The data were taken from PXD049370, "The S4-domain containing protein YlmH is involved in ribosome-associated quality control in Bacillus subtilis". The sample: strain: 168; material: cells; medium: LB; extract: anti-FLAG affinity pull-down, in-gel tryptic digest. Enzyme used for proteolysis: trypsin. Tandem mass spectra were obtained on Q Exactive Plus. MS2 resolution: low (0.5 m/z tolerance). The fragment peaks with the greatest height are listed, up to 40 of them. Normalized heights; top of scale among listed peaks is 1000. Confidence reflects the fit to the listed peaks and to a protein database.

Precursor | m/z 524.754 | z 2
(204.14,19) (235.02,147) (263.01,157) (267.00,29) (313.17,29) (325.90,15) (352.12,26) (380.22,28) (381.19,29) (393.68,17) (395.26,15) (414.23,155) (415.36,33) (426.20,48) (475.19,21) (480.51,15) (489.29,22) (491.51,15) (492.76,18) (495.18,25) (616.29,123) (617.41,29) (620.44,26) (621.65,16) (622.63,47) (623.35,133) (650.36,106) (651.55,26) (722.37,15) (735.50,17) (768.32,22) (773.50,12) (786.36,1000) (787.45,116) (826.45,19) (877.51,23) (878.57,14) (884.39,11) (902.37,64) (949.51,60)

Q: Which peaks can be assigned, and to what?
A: 235.02: a2; 263.01: b2; 426.20: b3; 475.19: y7(2+); 495.18: b4-H2O; 623.35: y5; 768.32: y6-H2O; 786.36: y6; 787.45: y6 M+1; 884.39: b7-H2O; 902.37: b7; 949.51: y7

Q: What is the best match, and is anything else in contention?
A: VYYSM[Oxidation]LEK (very high)

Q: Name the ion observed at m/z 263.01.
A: m/z 263.01 is b2: the first 2 residues (VY), charge 1+.

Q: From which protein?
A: Protein DltD (dltD, P39578), residues 207 to 214.

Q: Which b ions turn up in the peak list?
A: b2, b3 and b7.

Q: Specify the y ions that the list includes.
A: y5, y6 and y7.